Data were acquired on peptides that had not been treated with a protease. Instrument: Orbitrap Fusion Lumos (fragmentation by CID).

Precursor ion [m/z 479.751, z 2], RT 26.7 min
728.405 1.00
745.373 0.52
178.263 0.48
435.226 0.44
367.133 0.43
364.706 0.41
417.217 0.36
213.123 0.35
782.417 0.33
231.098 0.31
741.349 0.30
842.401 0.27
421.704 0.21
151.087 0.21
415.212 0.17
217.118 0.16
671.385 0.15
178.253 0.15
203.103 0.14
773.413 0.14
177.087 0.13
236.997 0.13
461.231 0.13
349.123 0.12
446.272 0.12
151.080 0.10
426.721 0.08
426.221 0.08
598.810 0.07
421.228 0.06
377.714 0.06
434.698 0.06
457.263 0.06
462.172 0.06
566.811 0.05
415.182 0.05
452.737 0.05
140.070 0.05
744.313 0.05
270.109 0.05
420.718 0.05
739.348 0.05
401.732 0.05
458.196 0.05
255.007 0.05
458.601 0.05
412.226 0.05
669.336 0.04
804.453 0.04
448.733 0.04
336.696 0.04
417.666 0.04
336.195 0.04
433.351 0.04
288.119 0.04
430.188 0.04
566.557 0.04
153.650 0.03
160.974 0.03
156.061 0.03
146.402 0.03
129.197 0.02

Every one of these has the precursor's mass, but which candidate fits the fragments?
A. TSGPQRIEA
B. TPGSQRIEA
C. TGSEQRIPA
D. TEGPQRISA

Choose D, TEGPQRISA. How many b and y ions does each candidate match? 1 for A, 1 for B, 1 for C and 11 for D.

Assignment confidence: 0.99
Matched peaks: 177.09 -> y2 | 203.10 -> a2 | 231.10 -> b2 | 270.11 -> b3-H2O | 288.12 -> b3 | 336.20 -> y6(2+) | 364.71 -> y7(2+) | 420.72 -> y8-NH3(2+) | 426.22 -> b8-H2O(2+) | 426.72 -> b8-H2O(2+)+i | 435.23 -> b8(2+) | 446.27 -> y4 | 669.34 -> b6 | 671.39 -> y6 | 728.41 -> y7 | 782.42 -> b7